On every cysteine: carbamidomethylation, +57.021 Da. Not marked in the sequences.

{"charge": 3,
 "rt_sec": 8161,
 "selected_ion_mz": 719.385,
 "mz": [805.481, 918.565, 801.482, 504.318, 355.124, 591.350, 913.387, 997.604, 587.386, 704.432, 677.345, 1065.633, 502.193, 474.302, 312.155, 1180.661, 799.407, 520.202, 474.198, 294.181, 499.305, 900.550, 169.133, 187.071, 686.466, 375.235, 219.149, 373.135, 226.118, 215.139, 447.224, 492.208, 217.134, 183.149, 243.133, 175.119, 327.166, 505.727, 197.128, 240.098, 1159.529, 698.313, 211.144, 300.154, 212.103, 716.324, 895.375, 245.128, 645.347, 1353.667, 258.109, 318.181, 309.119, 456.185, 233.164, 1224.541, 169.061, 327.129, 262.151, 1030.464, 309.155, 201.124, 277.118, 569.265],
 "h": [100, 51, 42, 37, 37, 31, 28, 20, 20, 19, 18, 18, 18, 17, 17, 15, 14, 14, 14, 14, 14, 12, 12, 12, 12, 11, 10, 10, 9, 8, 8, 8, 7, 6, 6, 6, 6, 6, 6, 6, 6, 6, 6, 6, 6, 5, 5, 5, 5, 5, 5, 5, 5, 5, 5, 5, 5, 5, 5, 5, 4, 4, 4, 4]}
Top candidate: FVPQTLADDGDPVDVLVISR
Estimated confidence: 0.90
Close rivals: none close
Modified residues: none | Molecular formula: C96H154N24O32 | Calculated mass: 2155.1161 Da | Intensity explained: 23% | Backbone bonds with an ion: 8 of 19 | From protein: Inorganic pyrophosphatase (ppa, O67501) | Residues: 57-76 | Species: Aquifex aeolicus | Termini: one end was not made by the enzyme
Assignments: y1 at 175.12, y2 at 262.15, y3 at 375.24, y4 at 474.30, y5 at 587.39, y7 at 801.48, y8 at 900.55, y9 at 997.60, y9²⁺ at 499.31, b11 at 1159.53, a2 at 219.15, int LAD at 300.15, int PQT-H2O at 309.16, int DPV at 312.16, int PQT at 327.17

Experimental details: Taxon: Aquifex aeolicus. Conditions of this sample: strain: VF5; material: cells; medium: SME mineral medium with thiosulfate under H2/CO2; time: late exponential phase; extract: total protein extract (5% SDS), S-Trap digestion. Digested with trypsin. Mass spectrometer Q Exactive, fragmentation HCD.